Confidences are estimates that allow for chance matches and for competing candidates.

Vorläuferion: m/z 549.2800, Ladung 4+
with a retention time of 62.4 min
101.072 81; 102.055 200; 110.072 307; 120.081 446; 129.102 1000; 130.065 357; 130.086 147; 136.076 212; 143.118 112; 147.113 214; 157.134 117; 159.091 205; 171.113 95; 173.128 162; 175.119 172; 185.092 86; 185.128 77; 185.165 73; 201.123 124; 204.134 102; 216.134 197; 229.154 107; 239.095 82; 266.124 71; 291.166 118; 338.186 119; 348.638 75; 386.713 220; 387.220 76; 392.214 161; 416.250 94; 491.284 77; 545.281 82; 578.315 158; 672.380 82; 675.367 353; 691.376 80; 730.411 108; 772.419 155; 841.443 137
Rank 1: ISKSPDGAHLTWEPPSVTSGK 90%
Mods: none; Elemental formula: C97H152N26O32; Calculated mass: 2193.1066 Da; Error: -7.1 ppm; Explained intensity: 62%; Measured neutral mass: 2193.091 Da; Residues whose order the peaks leave open: I1-S2, K3-S4, P5-E13
Annotated peaks:
y1-H2O: 129.10
y7: 675.37
Imm-H: 110.07
y8^2: 386.71
y1: 147.11
Imm-W: 159.09
Imm-E: 102.06
SK internal: 216.13
a2: 173.13
y4: 392.21
y6: 578.32
y8: 772.42
y1-NH3: 130.09
b2: 201.12
y7^2: 338.19
y3: 291.17
y2: 204.13
b4: 416.25
SP internal: 185.09
y5: 491.28
GAH internal: 266.12

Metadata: Taxon: Homo sapiens. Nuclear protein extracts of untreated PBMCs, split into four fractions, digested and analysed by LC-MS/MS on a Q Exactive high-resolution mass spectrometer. Recorded for this sample: material: peripheral blood mononuclear cells; treatment: untreated control; extract: nuclear proteins; method: Q Exactive LC-MS/MS. Proteins were proteolysed with trypsin. Method used for fragmentation: HCD.